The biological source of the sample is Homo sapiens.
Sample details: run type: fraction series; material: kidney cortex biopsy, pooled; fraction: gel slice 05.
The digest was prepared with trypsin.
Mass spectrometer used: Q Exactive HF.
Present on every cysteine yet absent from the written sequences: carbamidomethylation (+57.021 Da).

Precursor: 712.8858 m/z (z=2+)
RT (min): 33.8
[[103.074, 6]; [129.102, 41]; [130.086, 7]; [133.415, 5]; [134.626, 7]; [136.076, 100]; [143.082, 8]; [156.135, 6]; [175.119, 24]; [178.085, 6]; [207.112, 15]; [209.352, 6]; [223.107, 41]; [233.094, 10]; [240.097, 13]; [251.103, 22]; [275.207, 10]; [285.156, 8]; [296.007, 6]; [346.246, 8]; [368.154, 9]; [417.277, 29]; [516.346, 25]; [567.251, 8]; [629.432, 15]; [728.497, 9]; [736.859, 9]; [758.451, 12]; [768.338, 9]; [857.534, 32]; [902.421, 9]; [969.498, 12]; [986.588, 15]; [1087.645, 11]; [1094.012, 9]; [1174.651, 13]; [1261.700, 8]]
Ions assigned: y2 +KK at 275.207; y3 +A at 346.246; y4 +A at 417.277; y5 +V at 516.346; y6 +L at 629.432; y7 +V at 728.497; y8 +E at 857.534; y9 +E at 986.588; y10 +T at 1087.645; y11 +S at 1174.651; y12 +S at 1261.700; b2 +YS at 251.103; y1-H2O at 129.102; y1-NH3 at 130.086; b2-H2O at 233.094; a2 at 223.107; int. AA at 143.082; imm Y at 136.076
Assignment: YSSTEEVLVAAKK
Confidence in the match: confident
Molecular formula: C63H105N15O22 | Error: +0.8 ppm | Explained intensity: 69% | Bond coverage: 11 of 12 | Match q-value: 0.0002 | Species: Homo sapiens | Measured neutral mass: 1423.757 Da